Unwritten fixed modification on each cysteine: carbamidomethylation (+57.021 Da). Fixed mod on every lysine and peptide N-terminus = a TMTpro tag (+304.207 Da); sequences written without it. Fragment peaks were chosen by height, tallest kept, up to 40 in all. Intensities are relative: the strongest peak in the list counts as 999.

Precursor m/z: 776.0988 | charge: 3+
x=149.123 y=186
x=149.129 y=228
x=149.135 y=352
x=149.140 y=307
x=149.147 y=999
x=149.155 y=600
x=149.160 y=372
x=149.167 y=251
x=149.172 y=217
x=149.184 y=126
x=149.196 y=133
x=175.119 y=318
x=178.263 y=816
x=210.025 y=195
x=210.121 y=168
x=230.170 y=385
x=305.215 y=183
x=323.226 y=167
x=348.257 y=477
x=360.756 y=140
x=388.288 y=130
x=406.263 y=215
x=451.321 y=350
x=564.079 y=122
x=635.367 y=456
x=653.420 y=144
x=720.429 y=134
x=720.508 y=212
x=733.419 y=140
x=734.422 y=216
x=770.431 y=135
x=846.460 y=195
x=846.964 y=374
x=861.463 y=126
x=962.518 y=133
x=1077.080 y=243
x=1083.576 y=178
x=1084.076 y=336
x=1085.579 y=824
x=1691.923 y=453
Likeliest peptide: TTQPETAEEVTDLKR
Estimated probability: 0.90
Modified residues: only the fixed ones
Elemental formula: C87[13C]14H170N22[15N]4O35
Error: +3.1 ppm
Matched intensity: 26%
Bonds covered: 6 of 14
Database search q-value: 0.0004
Measured neutral mass: 2325.275 Da
Residues whose order the peaks leave open: T2-Q3, P4-E5, A7-D12, L13-K14
Fragment assignments: y1 (175.119) | whole tag (305.215) | y3++ (360.756) | b1 (406.263) | b3 (635.367) | y3 (720.508) | y10++ (733.419) | precursor-NH3+++ (770.431) | y12++ (846.460) | y12++ 13C (846.964) | b5 (861.463) | b6 (962.518) | y12 (1691.923)

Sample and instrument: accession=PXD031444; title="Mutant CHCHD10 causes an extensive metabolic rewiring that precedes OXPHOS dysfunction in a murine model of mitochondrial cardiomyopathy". The sample material stems from Mus musculus. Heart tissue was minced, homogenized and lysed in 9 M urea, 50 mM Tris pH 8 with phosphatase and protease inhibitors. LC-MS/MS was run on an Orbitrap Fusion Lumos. Experimental condition: material: heart. Digested with trypsin. Setup: Orbitrap Fusion Lumos, HCD.